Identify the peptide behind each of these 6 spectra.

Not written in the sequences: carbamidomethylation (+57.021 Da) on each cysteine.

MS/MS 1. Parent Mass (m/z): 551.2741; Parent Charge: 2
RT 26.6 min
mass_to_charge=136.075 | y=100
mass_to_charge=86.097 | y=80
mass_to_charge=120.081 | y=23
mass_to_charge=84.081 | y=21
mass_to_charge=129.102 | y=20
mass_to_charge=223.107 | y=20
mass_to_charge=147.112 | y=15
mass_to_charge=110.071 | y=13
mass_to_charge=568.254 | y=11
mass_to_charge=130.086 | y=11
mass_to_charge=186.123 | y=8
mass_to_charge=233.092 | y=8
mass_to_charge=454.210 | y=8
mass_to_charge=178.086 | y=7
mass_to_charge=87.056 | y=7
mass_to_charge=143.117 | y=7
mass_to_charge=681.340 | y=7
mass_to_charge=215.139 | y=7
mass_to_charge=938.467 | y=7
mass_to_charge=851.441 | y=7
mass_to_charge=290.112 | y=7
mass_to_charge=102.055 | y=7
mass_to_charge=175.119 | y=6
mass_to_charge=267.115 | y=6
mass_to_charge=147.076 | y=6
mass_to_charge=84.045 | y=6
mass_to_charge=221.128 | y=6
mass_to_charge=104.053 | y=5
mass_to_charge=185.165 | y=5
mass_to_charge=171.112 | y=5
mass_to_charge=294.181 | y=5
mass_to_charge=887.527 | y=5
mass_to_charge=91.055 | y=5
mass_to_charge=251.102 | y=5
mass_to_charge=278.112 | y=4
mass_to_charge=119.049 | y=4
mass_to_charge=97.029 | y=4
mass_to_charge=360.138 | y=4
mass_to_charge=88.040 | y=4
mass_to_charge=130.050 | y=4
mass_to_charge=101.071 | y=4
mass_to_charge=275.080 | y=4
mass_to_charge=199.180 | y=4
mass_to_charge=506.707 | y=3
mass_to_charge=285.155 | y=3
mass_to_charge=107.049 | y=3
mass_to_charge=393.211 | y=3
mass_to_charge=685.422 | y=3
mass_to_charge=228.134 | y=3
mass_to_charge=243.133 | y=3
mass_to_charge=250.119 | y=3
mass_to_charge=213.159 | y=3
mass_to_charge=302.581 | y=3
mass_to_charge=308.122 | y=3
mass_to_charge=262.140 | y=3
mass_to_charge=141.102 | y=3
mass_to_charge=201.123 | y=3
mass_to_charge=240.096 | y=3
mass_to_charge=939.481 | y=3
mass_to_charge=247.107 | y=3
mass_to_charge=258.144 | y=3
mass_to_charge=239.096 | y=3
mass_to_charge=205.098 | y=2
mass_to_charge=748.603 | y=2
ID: YSGLINCFK
P(correct): 0.99
Alternatives: -
PTMs: only the fixed ones; Molecular formula: C50H76N12O14S
Marked peaks: 147.11 [y1]; 294.18 [y2]; 454.21 [y3]; 568.25 [y4]; 681.34 [y5]; 851.44 [y7]; 938.47 [y8]; 251.10 [b2]; 308.12 [b3]; 129.10 [y1-H2O]; 130.09 [y1-NH3]; 233.09 [b2-H2O]; 290.11 [b3-H2O]; 223.11 [a2]; 143.12 [int GL-CO]; 171.11 [int GL]; 228.13 [int IN]; 258.14 [int SGL]; 275.08 [int NC]; 84.08 [immonium K-NH3]; 86.10 [immonium L/I]; 87.06 [immonium N]; 120.08 [immonium F]; 136.08 [immonium Y]

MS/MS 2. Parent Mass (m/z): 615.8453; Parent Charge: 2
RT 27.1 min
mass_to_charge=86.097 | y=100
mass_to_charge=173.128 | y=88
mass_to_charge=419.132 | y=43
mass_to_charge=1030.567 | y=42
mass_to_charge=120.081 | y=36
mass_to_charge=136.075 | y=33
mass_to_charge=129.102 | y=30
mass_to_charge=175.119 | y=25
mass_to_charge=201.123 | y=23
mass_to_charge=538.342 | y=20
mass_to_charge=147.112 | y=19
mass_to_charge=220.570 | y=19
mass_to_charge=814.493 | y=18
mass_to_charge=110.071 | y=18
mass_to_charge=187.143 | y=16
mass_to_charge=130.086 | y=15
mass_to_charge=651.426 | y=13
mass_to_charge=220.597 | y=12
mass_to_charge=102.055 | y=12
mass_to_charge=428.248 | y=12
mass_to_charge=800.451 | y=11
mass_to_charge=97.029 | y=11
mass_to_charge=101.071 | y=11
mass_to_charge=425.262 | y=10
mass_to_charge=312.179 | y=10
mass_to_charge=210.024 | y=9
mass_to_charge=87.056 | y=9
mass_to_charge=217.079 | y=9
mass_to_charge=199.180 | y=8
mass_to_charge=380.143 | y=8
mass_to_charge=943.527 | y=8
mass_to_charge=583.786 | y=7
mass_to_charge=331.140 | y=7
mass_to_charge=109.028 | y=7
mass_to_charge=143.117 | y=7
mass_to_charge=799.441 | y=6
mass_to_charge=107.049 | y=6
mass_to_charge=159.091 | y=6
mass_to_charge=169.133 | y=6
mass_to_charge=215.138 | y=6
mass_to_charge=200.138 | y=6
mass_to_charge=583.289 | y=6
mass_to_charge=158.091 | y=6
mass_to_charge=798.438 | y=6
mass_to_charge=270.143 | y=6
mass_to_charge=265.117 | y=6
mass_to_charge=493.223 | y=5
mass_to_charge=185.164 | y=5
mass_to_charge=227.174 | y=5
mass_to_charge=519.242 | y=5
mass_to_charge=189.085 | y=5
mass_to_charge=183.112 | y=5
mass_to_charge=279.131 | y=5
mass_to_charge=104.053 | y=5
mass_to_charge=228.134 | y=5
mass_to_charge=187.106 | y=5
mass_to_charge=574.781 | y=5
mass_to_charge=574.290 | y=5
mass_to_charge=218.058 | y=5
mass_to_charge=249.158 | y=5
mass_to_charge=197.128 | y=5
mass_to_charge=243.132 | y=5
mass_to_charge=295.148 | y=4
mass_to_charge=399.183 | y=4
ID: SISEYILLHR
P(correct): 0.99
Alternatives: -
PTMs: none; Molecular formula: C56H91N15O16
Marked peaks: 175.12 [y1]; 312.18 [y2]; 425.26 [y3]; 538.34 [y4]; 651.43 [y5]; 814.49 [y6]; 943.53 [y7]; 1030.57 [y8]; 201.12 [b2]; 158.09 [y1-NH3]; 295.15 [y2-NH3]; 183.11 [b2-H2O]; 270.14 [b3-H2O]; 399.18 [b4-H2O]; 173.13 [a2]; 189.09 [int SE-CO]; 199.18 [int IL-CO]; 217.08 [int SE]; 227.17 [int IL]; 380.14 [int SEY]; 86.10 [immonium L/I]; 102.06 [immonium E]; 110.07 [immonium H]; 136.08 [immonium Y]

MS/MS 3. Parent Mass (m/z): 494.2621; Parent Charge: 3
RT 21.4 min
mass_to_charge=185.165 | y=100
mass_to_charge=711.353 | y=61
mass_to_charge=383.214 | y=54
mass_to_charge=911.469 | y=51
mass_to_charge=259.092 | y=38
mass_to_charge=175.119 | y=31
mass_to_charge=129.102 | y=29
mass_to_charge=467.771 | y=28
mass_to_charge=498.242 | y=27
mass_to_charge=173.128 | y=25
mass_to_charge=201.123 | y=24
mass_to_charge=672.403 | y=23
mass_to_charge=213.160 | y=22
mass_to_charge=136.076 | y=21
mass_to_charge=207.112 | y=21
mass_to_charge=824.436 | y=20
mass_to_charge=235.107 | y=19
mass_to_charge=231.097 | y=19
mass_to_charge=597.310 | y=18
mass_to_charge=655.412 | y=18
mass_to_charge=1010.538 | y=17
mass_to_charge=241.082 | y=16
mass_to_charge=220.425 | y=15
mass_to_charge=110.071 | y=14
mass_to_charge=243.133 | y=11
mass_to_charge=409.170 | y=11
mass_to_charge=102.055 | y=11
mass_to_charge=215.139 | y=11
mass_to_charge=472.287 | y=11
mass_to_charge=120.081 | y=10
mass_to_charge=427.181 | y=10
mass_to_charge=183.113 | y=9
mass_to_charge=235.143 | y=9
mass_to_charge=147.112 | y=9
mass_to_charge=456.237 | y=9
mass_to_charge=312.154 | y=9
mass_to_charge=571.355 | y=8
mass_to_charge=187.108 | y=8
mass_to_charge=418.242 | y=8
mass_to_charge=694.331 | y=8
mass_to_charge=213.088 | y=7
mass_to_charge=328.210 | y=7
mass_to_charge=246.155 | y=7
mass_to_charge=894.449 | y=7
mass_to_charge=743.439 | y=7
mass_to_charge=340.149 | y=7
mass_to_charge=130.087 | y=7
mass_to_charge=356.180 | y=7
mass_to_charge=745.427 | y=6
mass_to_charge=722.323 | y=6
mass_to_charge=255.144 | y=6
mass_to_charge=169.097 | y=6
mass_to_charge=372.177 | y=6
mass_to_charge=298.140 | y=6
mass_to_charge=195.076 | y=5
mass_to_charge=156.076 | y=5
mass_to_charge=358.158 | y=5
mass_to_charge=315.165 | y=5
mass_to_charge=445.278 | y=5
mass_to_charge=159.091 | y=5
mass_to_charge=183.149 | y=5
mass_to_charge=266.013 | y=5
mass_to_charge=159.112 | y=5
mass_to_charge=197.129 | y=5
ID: VIEEVSINVDHAR
P(correct): 0.99
Alternatives: -
PTMs: none; Molecular formula: C63H105N19O22
Marked peaks: 175.12 [y1]; 246.16 [y2]; 383.21 [y3]; 498.24 [y4]; 597.31 [y5]; 711.35 [y6]; 356.18 [y6++]; 824.44 [y7]; 911.47 [y8]; 456.24 [y8++]; 1010.54 [y9]; 213.16 [b2]; 694.33 [y6-NH3]; 894.45 [y8-NH3]; 185.17 [a2]; 159.11 [int VS-CO]; 169.10 [int VS-H2O]; 173.13 [int SI-CO]; 183.11 [int SI-H2O]; 187.11 [int VS]; 201.12 [int SI]; 215.14 [int IE-CO]; 231.10 [int EE-CO]; 241.08 [int EE-H2O]; 243.13 [int IE]; 259.09 [int EE]; 315.17 [int SIN]; 340.15 [int EEV-H2O]; 358.16 [int EEV]; 372.18 [int IEE]; 102.06 [immonium E]; 110.07 [immonium H]

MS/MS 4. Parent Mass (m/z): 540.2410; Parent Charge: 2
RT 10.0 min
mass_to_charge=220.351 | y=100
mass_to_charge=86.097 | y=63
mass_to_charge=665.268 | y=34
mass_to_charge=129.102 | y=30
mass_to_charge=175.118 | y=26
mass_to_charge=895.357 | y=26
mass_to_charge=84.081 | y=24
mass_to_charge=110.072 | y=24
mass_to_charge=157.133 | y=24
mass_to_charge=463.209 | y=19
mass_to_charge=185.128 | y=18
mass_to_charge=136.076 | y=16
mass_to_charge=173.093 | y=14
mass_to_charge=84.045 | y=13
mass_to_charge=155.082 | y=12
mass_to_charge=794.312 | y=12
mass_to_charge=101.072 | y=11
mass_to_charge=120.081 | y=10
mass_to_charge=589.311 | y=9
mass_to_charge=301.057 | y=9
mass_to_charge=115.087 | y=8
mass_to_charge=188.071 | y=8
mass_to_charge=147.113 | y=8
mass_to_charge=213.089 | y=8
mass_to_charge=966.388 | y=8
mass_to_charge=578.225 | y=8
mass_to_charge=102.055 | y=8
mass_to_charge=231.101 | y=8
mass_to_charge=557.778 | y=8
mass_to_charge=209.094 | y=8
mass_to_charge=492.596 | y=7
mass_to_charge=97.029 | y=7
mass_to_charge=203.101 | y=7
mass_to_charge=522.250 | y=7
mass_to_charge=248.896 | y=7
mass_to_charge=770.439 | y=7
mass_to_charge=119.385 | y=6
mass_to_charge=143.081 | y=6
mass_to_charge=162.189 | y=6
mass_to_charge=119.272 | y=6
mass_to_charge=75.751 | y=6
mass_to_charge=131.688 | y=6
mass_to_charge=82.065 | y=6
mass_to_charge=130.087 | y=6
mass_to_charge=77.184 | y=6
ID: LATESDCQR
P(correct): 0.99
Alternatives: -
PTMs: only the fixed ones; Molecular formula: C41H70N14O18S
Marked peaks: 175.12 [y1]; 463.21 [y3]; 665.27 [y5]; 794.31 [y6]; 895.36 [y7]; 966.39 [y8]; 185.13 [b2]; 157.13 [a2]; 84.05 [immonium E-H2O]; 86.10 [immonium L/I]; 101.07 [immonium Q]; 102.06 [immonium E]

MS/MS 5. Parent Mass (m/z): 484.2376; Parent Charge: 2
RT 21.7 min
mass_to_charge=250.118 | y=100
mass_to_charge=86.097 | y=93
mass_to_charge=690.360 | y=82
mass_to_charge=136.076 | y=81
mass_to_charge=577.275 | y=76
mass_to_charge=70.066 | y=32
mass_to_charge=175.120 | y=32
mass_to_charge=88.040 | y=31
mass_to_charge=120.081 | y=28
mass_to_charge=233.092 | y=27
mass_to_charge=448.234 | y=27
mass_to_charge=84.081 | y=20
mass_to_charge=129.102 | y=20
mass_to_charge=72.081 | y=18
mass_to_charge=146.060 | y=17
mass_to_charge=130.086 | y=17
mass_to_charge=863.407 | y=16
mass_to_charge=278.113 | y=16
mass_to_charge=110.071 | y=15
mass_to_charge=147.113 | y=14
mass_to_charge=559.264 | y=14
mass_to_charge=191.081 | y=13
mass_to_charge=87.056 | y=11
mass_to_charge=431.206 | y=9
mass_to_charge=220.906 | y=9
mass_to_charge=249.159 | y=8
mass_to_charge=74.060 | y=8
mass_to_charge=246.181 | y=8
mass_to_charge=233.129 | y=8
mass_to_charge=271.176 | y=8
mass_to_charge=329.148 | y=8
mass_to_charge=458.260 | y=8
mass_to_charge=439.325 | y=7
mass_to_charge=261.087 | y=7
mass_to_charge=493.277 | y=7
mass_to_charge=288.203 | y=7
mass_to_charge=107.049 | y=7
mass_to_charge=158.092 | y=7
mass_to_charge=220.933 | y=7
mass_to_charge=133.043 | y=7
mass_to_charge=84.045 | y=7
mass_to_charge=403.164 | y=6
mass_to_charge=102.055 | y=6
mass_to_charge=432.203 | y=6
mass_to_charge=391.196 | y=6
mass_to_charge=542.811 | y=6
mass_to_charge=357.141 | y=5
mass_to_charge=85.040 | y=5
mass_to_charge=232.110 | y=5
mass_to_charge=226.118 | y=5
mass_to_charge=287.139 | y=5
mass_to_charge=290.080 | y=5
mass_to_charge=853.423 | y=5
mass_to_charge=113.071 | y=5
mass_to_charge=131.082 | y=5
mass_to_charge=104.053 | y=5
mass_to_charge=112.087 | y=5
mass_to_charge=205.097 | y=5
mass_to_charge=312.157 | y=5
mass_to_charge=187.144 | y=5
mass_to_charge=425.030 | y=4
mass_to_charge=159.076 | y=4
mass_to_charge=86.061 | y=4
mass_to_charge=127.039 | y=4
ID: NYIECLR
P(correct): 0.99
Alternatives: -
PTMs: only the fixed ones; Molecular formula: C41H66N12O13S
Marked peaks: 175.12 [y1]; 288.20 [y2]; 448.23 [y3]; 577.28 [y4]; 690.36 [y5]; 853.42 [y6]; 278.11 [b2]; 391.20 [b3]; 158.09 [y1-NH3]; 271.18 [y2-NH3]; 431.21 [y3-NH3]; 559.26 [y4-H2O]; 261.09 [b2-NH3]; 87.06 [a1]; 250.12 [a2]; 290.08 [int EC]; 403.16 [int IEC]; 84.05 [immonium E-H2O]; 86.10 [immonium L/I]; 102.06 [immonium E]; 112.09 [immonium R-NH3]; 133.04 [immonium C(cam)]; 136.08 [immonium Y]

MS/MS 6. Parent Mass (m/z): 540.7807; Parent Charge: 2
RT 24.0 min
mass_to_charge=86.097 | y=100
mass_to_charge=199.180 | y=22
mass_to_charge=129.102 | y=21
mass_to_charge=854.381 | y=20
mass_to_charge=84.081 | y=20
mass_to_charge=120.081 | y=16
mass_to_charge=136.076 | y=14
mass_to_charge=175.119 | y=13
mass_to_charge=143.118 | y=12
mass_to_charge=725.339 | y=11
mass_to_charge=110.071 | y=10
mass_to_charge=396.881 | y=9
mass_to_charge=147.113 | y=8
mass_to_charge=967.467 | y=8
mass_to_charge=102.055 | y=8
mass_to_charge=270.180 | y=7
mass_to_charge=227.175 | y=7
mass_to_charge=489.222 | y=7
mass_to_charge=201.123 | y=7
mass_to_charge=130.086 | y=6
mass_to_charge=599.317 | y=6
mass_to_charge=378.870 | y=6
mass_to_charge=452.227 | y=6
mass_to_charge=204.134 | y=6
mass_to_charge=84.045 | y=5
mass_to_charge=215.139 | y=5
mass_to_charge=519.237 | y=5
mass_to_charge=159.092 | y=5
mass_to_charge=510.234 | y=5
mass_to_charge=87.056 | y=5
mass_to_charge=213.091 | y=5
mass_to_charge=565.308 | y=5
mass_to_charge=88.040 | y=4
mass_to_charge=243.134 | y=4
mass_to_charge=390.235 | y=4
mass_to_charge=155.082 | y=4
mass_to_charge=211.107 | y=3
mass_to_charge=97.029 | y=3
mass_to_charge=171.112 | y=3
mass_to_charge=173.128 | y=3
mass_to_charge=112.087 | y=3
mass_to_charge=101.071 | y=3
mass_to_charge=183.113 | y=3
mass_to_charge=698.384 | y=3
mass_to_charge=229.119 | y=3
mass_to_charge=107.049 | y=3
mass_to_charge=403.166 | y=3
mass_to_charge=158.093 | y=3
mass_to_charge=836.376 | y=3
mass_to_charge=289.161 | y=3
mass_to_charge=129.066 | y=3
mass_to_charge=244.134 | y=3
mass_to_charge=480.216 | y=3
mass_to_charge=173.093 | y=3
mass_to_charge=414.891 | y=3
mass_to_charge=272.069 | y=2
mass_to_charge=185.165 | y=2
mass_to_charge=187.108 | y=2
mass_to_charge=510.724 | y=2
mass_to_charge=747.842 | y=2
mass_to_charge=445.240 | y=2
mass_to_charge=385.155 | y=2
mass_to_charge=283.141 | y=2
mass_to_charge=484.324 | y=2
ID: ILECLYNR
P(correct): 0.99
Alternatives: -
PTMs: only the fixed ones; Molecular formula: C47H77N13O14S
Marked peaks: 175.12 [y1]; 289.16 [y2]; 452.23 [y3]; 565.31 [y4]; 725.34 [y5]; 854.38 [y6]; 967.47 [y7]; 227.18 [b2]; 158.09 [y1-NH3]; 836.38 [y6-H2O]; 199.18 [a2]; 215.14 [int LE-CO]; 243.13 [int LE]; 385.16 [int LEC-H2O]; 403.17 [int LEC]; 84.05 [immonium E-H2O]; 86.10 [immonium L/I]; 87.06 [immonium N]; 102.06 [immonium E]; 112.09 [immonium R-NH3]; 136.08 [immonium Y]

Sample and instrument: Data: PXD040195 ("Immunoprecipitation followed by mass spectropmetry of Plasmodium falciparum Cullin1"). Organism(s): Plasmodium falciparum 3D7. Saponin-isolated parasites lysed in NP-40 buffer; GFP-Trap immunoprecipitation; SDS elution, short SDS-PAGE stacking, in-gel trypsin digestion; LC-MS/MS on Q Exactive HF with HCD fragmentation. Recorded for this sample: material: parasite lysate (asexual erythrocytic stages); genotype: GFP-expressing control; treatment: GFP-Trap immunoprecipitation; time: asynchronous culture; medium: RPMI 1640-albumax with human erythrocytes; extract: GFP-Trap eluate, in-gel tryptic digest. The digesting enzyme was trypsin. Acquired on Q Exactive HF with HCD.